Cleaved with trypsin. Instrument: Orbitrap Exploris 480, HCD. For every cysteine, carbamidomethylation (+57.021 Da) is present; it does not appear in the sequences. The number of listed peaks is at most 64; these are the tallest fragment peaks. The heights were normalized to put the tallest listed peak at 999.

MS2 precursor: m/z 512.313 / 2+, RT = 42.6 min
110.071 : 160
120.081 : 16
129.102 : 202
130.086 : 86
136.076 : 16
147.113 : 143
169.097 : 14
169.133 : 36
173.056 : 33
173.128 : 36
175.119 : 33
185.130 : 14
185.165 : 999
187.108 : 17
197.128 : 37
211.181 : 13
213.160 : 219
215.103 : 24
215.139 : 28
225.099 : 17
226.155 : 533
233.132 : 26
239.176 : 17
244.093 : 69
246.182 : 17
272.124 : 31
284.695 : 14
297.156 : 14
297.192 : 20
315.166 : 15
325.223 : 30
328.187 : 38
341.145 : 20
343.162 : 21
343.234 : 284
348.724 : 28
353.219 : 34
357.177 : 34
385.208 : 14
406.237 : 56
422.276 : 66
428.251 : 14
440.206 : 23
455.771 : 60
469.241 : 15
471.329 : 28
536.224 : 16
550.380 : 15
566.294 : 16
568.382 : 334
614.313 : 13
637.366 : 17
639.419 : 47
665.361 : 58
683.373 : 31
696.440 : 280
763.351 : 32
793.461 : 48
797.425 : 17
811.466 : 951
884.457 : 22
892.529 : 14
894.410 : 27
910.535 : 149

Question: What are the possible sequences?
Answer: LVDGAPKPVK (0.99)

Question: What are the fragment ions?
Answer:
y(1)-H2O 129.102
y(1)-NH3 130.086
y(1) 147.113
internal-AP 169.097
internal-PV-CO 169.133
internal-DG 173.056
a(2) 185.165
internal-VD-CO 187.108
internal-PV 197.128
b(2) 213.160
internal-VD 215.103
internal-PK 226.155
internal-DGA 244.093
y(2) 246.182
internal-VDG 272.124
y(5)++ 284.695
internal-APK 297.192
y(3)-H2O 325.223
b(3) 328.187
internal-DGAP 341.145
internal-VDGA 343.162
y(3) 343.234
y(7)++ 348.724
b(4) 385.208
y(8)++ 406.237
internal-PKPV 422.276
y(9)++ 455.771
y(4) 471.329
y(5) 568.382
y(6) 639.419
y(7) 696.440
y(8)-H2O 793.461
y(8) 811.466
y(9)-H2O 892.529
y(9) 910.535

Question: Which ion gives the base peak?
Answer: What appears at m/z 185.165 is a(2), namely the first 2 residues (LV), charge 1+, minus CO.

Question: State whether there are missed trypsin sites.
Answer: Zero.